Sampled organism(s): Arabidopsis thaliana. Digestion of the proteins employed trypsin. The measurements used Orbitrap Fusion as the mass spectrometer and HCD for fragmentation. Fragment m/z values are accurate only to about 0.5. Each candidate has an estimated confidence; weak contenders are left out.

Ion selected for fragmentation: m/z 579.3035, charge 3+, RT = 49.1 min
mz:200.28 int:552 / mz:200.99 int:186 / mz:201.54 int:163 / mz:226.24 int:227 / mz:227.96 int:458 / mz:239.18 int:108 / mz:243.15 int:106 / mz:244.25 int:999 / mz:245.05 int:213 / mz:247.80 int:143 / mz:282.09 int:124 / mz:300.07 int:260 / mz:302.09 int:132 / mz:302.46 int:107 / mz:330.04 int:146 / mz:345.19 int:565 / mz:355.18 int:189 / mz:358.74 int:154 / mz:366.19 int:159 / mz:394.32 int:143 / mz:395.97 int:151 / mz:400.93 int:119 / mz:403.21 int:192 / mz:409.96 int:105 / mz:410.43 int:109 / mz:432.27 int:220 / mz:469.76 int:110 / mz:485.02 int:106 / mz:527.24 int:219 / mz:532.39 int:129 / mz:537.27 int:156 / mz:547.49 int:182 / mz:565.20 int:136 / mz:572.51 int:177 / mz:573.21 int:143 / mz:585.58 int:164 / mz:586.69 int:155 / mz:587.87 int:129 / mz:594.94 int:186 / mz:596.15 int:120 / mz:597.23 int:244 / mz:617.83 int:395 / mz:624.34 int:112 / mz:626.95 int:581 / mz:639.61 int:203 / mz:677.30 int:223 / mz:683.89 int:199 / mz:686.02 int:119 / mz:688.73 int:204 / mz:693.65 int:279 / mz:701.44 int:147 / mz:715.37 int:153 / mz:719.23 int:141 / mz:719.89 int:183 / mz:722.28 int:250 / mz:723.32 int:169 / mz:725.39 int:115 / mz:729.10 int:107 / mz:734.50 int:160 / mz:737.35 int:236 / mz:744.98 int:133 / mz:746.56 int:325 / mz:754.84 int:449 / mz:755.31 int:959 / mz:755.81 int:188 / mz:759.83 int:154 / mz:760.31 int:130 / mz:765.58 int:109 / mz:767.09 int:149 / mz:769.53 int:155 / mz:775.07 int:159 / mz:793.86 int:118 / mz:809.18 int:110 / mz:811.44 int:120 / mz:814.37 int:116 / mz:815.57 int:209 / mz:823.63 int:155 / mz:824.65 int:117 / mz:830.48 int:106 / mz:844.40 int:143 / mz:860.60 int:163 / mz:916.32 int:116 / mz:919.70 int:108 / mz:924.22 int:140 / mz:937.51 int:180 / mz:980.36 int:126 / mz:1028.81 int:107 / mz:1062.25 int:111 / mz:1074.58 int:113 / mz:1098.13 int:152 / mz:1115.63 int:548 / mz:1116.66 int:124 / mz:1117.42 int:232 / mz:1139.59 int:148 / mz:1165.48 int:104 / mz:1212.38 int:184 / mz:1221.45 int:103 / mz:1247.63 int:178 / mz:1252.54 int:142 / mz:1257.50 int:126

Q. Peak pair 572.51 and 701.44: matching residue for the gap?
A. The peaks are 128.93 apart, matching glutamate (E) with residue mass 129.04.

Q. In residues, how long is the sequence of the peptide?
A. Peptide length = 16 residues.

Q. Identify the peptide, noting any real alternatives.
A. NLAGQHSDVLENLTPK (secure)

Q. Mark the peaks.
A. 200.28 [a2]; 227.96 [b2]; 244.25 [y2]; 345.19 [y3]; 572.51 [y5]; 617.83 [y11-18^2]; 626.95 [y11^2]; 701.44 [y6]; 755.31 [y14^2]; 811.44 [y15^2]; 814.37 [y7]; 1115.63 [y10]; 1116.66 [y10 M+1]; 1252.54 [y11]

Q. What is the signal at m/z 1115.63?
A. The peak at m/z 1115.63 is y10: the last 10 residues (SDVLENLTPK), charge 1+.

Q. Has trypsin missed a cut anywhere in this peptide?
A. No missed sites.